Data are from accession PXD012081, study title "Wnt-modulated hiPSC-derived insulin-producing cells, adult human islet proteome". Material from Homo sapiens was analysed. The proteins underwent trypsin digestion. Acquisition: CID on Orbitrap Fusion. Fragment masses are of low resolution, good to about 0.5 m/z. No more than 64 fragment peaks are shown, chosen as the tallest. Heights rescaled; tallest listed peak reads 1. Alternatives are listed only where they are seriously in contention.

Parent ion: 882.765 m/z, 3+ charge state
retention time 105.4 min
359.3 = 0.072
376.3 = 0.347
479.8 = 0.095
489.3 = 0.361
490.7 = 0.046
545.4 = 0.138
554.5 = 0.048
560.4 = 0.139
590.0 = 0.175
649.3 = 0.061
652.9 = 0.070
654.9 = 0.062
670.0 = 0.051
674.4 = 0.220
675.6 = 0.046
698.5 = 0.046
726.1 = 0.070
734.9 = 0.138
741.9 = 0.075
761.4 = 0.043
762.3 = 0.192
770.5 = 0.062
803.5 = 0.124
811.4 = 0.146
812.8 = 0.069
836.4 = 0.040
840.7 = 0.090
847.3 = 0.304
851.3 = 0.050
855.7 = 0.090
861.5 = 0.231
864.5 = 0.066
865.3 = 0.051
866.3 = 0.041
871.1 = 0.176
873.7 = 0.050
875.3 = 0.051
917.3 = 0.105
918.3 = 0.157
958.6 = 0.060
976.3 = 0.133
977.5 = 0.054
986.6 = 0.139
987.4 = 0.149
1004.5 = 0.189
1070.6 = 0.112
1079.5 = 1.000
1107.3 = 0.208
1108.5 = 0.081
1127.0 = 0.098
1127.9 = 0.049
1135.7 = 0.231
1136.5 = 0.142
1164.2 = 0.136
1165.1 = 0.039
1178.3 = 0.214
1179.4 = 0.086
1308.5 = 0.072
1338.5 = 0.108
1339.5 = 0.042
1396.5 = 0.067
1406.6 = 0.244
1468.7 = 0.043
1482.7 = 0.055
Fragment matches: y1 +K(tmt) at 376.3, y2 +L at 489.3, y3 +A at 560.4, y4 +N at 674.4, y5 +E at 803.5, y6 +N at 917.3, y7 +S at 1004.5, y10 +GSC(cam) at 1308.5, y10^2+ at 654.9, y11 +C(cam) at 1468.7, y11^2+ at 734.9, y12^2+ +A at 770.5, b4 at 649.3, b5 +L at 762.3, b6 +I at 875.3, b7 +T at 976.3, b9 +MA at 1178.3, b9^2+ at 590.0, b10 +C(cam) at 1338.5, b10^2+ at 670.0, b11^2+ +G at 698.5, b12 +S at 1482.7, b12^2+ at 741.9, b18^2+ at 1079.5, y1-NH3 at 359.3, y12-H2O^2+ at 761.4, b7-H2O at 958.6, b13-H2O^2+ at 812.8, b18-H2O^2+ at 1070.6, b19-H2O^2+ at 1127.0, a6 at 847.3, y7-H2O or b16^2+ at 986.6, y18^2+ or b8 at 1107.3, b9 isotope at 1179.4, b10 isotope at 1339.5
Best hit: (tmt)-GM(ox)SQLITMAC(cam)GSC(cam)SNENALK(tmt)
Posterior probability: 0.99
Modifications: a TMT 6/10/11-plex tag on the N-terminus, oxidation on M2, carbamidomethylation on C10, carbamidomethylation on C13 and a TMT 6/10/11-plex tag on K20; Elemental formula: C101[13C]8H186N28[15N]2O37S4; Calculated mass: 2645.2687 Da; Observed mass: 2645.273 Da